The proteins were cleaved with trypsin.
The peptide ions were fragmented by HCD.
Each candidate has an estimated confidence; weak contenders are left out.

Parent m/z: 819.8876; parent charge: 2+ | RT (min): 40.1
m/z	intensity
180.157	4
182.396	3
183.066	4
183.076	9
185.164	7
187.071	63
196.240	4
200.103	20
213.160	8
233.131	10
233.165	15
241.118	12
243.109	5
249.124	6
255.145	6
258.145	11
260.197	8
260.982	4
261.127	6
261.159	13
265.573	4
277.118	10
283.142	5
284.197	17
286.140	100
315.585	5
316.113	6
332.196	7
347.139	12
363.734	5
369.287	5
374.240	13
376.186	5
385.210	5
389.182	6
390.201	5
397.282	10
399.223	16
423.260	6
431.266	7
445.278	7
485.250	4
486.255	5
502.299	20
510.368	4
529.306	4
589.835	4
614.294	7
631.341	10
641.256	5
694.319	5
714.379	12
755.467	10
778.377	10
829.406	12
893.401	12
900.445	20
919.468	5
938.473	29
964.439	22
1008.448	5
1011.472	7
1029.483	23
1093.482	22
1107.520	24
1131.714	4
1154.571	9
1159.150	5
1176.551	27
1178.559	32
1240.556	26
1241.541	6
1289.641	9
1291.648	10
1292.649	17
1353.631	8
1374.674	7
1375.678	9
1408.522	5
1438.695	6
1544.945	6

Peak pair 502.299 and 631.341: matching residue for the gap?
Spacing 129.042 -> glutamate (E), residue mass 129.043.

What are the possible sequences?
DAVLFEADM[+15.9949]EGANLK (prob. 99%)

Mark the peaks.
- b2+, 187.071
- internal GAN, 243.109
- a3+, 258.145
- y2+, 260.197
- internal AVL, 284.197
- b3+, 286.140
- internal EAD, 316.113
- y3+, 374.240
- internal LFE, 390.201
- b4+, 399.223
- internal AVLF, 431.266
- y4+, 445.278
- y5+, 502.299
- y6+, 631.341
- y7-CH4SO+, 714.379
- y7+, 778.377
- y8-CH4SO+, 829.406
- y8+, 893.401
- y9-CH4SO+, 900.445
- y9+, 964.439
- y10-CH4SO+, 1029.483
- y10+, 1093.482
- y11-CH4SO+, 1176.551
- y11+, 1240.556
- y12-CH4SO+, 1289.641
- y12+, 1353.631

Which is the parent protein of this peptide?
Pentapeptide repeat family protein (CT2067, Q8KAT8), residues 157 to 171.

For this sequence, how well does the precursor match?
A theoretical m/z of 819.8876 puts the error at 0.0 ppm.

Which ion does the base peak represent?
m/z 286.140: b3+, the first 3 residues (DAV), charge 1+.

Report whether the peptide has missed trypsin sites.
Count: 0.